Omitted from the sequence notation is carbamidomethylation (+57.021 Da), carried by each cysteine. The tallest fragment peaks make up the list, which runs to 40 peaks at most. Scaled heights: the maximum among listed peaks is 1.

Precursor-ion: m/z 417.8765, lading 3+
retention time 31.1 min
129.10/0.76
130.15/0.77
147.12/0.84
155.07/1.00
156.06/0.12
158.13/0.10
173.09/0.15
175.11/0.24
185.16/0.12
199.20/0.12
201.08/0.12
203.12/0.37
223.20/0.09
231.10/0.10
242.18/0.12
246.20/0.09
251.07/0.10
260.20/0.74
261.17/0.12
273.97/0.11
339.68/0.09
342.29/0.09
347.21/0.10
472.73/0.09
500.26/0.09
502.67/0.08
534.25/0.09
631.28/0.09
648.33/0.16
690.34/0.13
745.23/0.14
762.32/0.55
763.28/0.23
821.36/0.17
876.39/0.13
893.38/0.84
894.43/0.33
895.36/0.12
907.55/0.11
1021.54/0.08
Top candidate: VMNNDRFDLK (0.99)
Error: -0.1 ppm | Matched intensity: 33% | From protein: Catalase-peroxidase 2 (katG2, A0QXX7) | Order taken from the database: V1-M2, N4-D5, R6-D8
Matched peaks: 147.12 y1; 260.20 y2; 339.68 y5^2; 907.55 y7; 1021.54 y8; 231.10 b2; 129.10 y1-H2O; 242.18 y2-H2O; 203.12 a2

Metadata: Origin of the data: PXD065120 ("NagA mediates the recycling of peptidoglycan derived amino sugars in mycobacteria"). The sample derives from Mycolicibacterium smegmatis. Sample details: material: whole cells; medium: Middlebrook 7H9; time: mid-exponential phase (OD600 0.8); genotype: nagA deletion mutant. Proteins were digested with trypsin. Run on Orbitrap Fusion. The fragment scans are low resolution (about ±0.5 m/z).